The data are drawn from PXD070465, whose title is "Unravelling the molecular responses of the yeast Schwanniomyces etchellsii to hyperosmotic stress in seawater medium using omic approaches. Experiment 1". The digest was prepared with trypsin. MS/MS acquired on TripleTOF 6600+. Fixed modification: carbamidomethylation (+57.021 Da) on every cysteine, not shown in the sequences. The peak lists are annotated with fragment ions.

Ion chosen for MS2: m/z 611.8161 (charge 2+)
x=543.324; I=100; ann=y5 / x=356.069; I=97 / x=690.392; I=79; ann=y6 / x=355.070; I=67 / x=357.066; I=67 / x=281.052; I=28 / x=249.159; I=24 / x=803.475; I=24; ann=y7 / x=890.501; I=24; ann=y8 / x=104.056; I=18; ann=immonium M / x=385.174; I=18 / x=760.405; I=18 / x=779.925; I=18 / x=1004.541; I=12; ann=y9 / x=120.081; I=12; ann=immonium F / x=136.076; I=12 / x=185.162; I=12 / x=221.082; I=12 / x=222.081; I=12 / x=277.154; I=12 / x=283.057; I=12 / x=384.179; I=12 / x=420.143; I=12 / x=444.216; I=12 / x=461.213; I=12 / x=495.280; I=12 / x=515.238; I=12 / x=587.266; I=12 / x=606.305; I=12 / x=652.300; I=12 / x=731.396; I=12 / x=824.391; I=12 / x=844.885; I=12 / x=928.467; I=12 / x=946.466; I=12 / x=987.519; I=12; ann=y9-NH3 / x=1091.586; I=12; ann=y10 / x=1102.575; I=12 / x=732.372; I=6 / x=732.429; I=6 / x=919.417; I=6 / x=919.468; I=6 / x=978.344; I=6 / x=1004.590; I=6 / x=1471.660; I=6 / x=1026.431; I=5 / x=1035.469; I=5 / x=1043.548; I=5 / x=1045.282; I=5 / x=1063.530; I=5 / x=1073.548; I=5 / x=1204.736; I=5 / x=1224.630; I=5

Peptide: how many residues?
Its length is 11 residues.

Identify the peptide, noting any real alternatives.
MSNSLFPLASR
Chance of being right: 99%
Close rivals: none found

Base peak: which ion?
That peak, m/z 543.324, is y5: the last 5 residues (PLASR), charge 1+.

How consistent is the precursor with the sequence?
Calc. m/z 611.8161, error 0.0 ppm.

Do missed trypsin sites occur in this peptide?
No missed cleavages.

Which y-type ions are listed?
y5, y6, y7, y8, y9 and y10.